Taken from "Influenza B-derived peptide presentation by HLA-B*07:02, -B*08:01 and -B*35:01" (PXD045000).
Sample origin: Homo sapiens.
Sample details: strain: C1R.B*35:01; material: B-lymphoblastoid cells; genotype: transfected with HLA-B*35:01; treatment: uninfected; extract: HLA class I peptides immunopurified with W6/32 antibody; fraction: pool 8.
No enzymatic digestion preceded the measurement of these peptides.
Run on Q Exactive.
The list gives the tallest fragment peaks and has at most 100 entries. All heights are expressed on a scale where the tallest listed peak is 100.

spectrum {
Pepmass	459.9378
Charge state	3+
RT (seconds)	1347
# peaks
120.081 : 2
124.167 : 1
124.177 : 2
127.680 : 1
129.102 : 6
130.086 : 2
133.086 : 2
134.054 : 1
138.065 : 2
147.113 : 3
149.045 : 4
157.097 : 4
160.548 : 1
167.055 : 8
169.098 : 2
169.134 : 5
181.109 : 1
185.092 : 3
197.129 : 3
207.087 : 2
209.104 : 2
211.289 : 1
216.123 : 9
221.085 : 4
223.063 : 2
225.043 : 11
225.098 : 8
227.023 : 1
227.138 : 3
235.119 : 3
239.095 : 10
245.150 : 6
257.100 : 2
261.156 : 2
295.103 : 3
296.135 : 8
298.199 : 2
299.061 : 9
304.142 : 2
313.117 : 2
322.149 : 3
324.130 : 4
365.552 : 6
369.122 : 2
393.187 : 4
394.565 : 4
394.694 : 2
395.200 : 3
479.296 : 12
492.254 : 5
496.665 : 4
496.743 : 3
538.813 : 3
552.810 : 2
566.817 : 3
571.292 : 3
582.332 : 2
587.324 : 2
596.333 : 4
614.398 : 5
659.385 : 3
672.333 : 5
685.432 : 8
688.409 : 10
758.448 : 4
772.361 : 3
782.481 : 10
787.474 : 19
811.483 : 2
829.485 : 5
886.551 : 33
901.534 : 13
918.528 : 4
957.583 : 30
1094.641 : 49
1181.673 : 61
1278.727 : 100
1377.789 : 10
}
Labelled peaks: 147.113 y1 +K, 261.156 y3 +GG, 688.409 y7, 787.474 y8 +V, 886.551 y9 +V, 957.583 y10 +A, 479.296 y10++, 1094.641 y11 +H, 365.552 y11+++, 1181.673 y12 +S, 394.565 y12+++, 1278.727 y13 +P, 197.129 b2 +VP, 492.254 b5 +SHA, 129.102 y1-H2O, 130.086 y1-NH3, 582.332 y12-H2O++, 169.134 a2, 1377.789 precursor, 157.097 int VG, 181.109 int HA-CO, 185.092 int PS, 207.087 int SH-H2O, 209.104 int HA, 225.098 int SH, 296.135 int SHA, 304.142 int PSH-H2O, 322.149 int PSH, 393.187 int PSHA, 395.200 int SHAV
Leading candidate: VPSHAVVARTVGGK - near certain, 99%
Mods: none
Formula: C60H104N20O17
Calculated mass: 1376.7888 Da
Mass error: +2.0 ppm
Backbone bonds with an ion: 9 of 13
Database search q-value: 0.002
Observed mass: 1376.792 Da
Order taken from the database: A8-V11